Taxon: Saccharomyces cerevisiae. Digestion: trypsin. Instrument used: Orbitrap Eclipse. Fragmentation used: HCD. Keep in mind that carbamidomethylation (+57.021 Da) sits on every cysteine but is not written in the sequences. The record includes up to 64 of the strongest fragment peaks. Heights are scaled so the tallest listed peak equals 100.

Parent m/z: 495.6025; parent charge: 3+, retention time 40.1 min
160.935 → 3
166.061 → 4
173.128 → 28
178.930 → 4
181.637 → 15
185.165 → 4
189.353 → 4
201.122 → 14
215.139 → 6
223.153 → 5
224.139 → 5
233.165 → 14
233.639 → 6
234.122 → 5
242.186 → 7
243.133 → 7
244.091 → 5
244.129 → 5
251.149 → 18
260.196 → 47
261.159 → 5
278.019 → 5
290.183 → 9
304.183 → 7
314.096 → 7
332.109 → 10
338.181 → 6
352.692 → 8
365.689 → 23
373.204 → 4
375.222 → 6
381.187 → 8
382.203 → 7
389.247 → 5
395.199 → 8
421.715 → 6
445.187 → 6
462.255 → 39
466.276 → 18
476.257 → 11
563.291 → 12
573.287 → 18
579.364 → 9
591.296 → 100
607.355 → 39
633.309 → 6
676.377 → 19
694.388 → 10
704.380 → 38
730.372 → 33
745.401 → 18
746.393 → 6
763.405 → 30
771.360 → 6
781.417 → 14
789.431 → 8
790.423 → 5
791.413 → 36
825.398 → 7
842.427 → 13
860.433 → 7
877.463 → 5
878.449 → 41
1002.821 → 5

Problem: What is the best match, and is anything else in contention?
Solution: {"IHSGVLSSIESDLK": "99%"}

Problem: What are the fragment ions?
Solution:
int LS-CO: 173.128
int LS: 201.122
int IE-CO: 215.139
a2: 223.153
y2-H2O: 242.186
int IE: 243.133
int SGV: 244.129
b2: 251.149
y2: 260.196
b6++: 304.183
int ESD-H2O: 314.096
int ESD: 332.109
b3: 338.181
y6++: 352.692
y3: 375.222
int HSGV: 381.187
b8-H2O++: 382.203
b4: 395.199
y4: 462.255
b5-H2O: 476.257
y5-H2O: 573.287
y5: 591.296
b6: 607.355
b7-H2O: 676.377
b7: 694.388
y6: 704.380
b8-H2O: 763.405
b8: 781.417
y7: 791.413
y8-H2O: 860.433
y8: 878.449

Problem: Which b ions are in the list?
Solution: b2, b3, b4, b6, b7 and b8.

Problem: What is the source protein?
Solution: Nucleoporin NUP53 (NUP53, Q03790), residues 436 to 449.

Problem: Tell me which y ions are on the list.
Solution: y2, y3, y4, y5, y6, y7 and y8.

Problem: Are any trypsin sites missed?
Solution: None were missed.